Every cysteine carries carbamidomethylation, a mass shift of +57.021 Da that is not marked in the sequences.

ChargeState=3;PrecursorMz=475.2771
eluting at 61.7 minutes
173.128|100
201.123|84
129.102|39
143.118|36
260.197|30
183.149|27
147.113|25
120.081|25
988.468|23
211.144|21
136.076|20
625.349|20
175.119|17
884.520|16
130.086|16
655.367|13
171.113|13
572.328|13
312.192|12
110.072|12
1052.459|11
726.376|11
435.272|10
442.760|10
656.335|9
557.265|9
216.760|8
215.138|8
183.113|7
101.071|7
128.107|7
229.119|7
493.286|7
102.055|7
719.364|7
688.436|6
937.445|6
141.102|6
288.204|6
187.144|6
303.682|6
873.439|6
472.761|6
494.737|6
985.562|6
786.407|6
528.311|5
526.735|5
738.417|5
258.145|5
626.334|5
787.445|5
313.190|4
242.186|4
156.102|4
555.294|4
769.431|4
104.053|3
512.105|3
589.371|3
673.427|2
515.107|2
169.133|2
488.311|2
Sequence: DLPLTPNGKIDIK, probability 0.99
Modifications: none | Precursor error: +0.9 ppm | Bonds covered: 7 of 12 | From protein: D-alanine--D-alanyl carrier protein ligase (dltA, Q53526) | Location: 495-507 | Organism: Streptococcus mutans | Observed mass: 1422.809 Da | Order taken from the database: D1-L2, P3-L4, P6-N7, G8-K9, I10-D11
Peak identities:
173.128|100 unknown
201.123|84 a2
129.102|39 y1-18
143.118|36 unknown
260.197|30 y2
183.149|27 unknown
147.113|25 y1
120.081|25 unknown
988.468|23 unknown
211.144|21 unknown
136.076|20 unknown
625.349|20 unknown
175.119|17 unknown
884.520|16 y8
130.086|16 y1-17
655.367|13 unknown
171.113|13 unknown
572.328|13 unknown
312.192|12 internal PLT
110.072|12 unknown
1052.459|11 unknown
726.376|11 unknown
435.272|10 unknown
442.760|10 y8^2
656.335|9 unknown
557.265|9 unknown
216.760|8 unknown
215.138|8 unknown
183.113|7 unknown
101.071|7 unknown
128.107|7 unknown
229.119|7 b2
493.286|7 y9^2
102.055|7 unknown
719.364|7 unknown
688.436|6 unknown
937.445|6 unknown
141.102|6 unknown
288.204|6 unknown
187.144|6 unknown
303.682|6 unknown
873.439|6 unknown
472.761|6 unknown
494.737|6 unknown
985.562|6 y9
786.407|6 unknown
528.311|5 unknown
526.735|5 unknown
738.417|5 unknown
258.145|5 unknown
626.334|5 unknown
787.445|5 unknown
313.190|4 unknown
242.186|4 y2-18
156.102|4 unknown
555.294|4 unknown
769.431|4 unknown
104.053|3 unknown
512.105|3 unknown
589.371|3 unknown
673.427|2 y6
515.107|2 unknown
169.133|2 unknown
488.311|2 y4

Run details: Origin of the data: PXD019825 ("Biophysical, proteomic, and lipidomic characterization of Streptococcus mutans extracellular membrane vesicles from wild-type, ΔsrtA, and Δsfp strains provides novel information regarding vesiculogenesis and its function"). organism=Streptococcus mutans serotype C. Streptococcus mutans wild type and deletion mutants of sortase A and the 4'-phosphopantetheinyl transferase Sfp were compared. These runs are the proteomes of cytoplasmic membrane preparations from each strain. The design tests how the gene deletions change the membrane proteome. Conditions of this sample: material: cytoplasmic membrane; medium: Terleckyj defined medium; genotype: wild type. For digestion, trypsin was used. The mass spectrometer was Q Exactive HF.